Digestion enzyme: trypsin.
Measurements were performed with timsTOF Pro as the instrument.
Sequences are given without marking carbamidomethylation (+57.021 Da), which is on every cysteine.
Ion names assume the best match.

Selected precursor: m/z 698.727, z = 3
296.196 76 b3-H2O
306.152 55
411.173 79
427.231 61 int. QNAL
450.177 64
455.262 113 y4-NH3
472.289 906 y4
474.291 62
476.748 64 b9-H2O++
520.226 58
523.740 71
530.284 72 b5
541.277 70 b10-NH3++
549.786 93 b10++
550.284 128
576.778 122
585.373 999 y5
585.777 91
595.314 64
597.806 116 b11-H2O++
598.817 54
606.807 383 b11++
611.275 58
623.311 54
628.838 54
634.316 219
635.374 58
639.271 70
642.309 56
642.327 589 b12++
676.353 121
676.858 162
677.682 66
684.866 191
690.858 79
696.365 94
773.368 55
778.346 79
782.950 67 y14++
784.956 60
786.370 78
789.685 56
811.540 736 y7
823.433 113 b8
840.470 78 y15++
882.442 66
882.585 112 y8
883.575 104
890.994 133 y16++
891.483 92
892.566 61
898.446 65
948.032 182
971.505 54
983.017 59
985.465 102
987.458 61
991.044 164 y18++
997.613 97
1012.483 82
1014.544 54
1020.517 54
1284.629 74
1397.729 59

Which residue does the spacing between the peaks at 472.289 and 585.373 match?
Measured gap 113.084 versus residue mass 113.084: a match to leucine or isoleucine (L/I).

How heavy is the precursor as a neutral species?
It comes to 2093.159 Da, via (m/z − 1.00728) × 3.

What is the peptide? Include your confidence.
LSITDGHVFQNALILPSLR - 0.99

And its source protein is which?
Tudor domain-containing protein (XAT740_LOCUS19822, A0A814R5L6, Adineta ricciae), residues 87 to 105 (other genes whose proteins hold it: 1).